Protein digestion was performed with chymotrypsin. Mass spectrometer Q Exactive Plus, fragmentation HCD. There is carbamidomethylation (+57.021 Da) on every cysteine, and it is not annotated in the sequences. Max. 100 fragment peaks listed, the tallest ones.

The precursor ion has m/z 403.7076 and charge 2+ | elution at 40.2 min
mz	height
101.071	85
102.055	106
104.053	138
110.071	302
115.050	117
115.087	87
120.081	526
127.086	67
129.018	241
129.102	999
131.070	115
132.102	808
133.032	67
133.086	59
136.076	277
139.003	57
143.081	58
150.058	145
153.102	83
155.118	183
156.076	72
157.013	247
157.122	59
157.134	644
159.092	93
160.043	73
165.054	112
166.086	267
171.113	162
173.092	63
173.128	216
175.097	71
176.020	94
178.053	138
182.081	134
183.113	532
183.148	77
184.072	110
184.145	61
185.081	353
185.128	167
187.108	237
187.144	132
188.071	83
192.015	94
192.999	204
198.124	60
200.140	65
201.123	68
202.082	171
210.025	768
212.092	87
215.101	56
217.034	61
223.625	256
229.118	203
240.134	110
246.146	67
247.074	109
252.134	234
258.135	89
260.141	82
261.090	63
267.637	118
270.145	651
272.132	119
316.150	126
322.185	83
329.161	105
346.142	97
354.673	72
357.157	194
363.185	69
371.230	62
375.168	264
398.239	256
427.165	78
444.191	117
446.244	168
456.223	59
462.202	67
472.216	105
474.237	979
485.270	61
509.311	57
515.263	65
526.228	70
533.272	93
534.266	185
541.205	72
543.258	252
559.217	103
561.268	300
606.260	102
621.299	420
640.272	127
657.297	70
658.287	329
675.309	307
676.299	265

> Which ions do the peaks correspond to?
132.102: y_1, 246.146: y_2, 260.141: b_2, 375.168: b_3, 474.237: b_4, 561.268: b_5, 675.309: b_6, 229.118: y_2-NH3, 316.150: y_3-NH3, 357.157: b_3-H2O, 456.223: b_4-H2O, 543.258: b_5-H2O, 272.132: b_5-H2O++, 657.297: b_6-H2O, 658.287: b_6-NH3, 446.244: a_4, 533.272: a_5, 346.142: internal MDV, 104.053: M immonium

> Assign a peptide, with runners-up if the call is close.
KMDVSNL
Confidence: 0.95

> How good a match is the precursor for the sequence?
The calculated m/z is 403.7075, so the error is +0.3 ppm.

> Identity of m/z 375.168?
For m/z 375.168, the assignment is b_3: the first 3 residues (KMD), charge 1+.

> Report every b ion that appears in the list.
b2, b3, b4, b5 and b6.

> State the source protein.
Rho GTPase-activating protein 39 (ARHGAP39, Q9C0H5), residues 1031 to 1037.